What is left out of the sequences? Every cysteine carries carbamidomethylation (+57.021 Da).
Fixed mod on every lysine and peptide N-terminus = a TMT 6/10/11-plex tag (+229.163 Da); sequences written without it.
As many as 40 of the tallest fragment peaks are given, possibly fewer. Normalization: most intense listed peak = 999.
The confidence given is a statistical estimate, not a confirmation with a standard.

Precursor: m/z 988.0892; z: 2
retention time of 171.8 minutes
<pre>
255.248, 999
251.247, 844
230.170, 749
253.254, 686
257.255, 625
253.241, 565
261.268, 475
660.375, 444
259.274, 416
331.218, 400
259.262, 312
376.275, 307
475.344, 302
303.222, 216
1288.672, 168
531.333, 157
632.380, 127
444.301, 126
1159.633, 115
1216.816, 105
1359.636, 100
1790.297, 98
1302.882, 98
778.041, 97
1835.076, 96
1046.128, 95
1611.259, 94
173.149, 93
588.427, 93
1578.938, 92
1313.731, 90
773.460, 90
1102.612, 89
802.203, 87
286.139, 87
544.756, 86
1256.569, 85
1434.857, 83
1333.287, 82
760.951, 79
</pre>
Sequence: TISELTDLGEVIVK (confidence 99%)
Mods: only the fixed ones
Elemental formula: C83[13C]8H157N17[15N]2O28
Calculated mass: 1974.1655 Da
Matched intensity: 35%
Cleavages seen: 11 of 13
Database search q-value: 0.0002
Protein: Protocadherin Fat 4 (MGAL_10B068602, A0A8B6FW24)
Location: 481-494
Order not shown by the fragments: T6-L8
Peak labels: {"intact tag": 230.17, "internal DLG": 286.14, "a1": 303.22, "b1": 331.22, "y1": 376.28, "b2": 444.30, "y2": 475.34, "b3": 531.33, "y3": 588.43, "a4": 632.38, "b4": 660.38, "b5": 773.46, "b8": 1102.61, "b9": 1159.63, "b10": 1288.67}

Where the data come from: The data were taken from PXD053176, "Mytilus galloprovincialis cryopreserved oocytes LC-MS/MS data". Sampled organism(s): Mytilus galloprovincialis. Sample conditions: material: oocytes; multiplexed conditions: seawater control, DMSO 1.5 M, ethylene glycol 1.5 M, each cryoprotectant with flash freezing or monitored slow freezing; fraction: 5. Proteolytic enzyme: trypsin. The instrument in this experiment was LTQ Orbitrap Elite.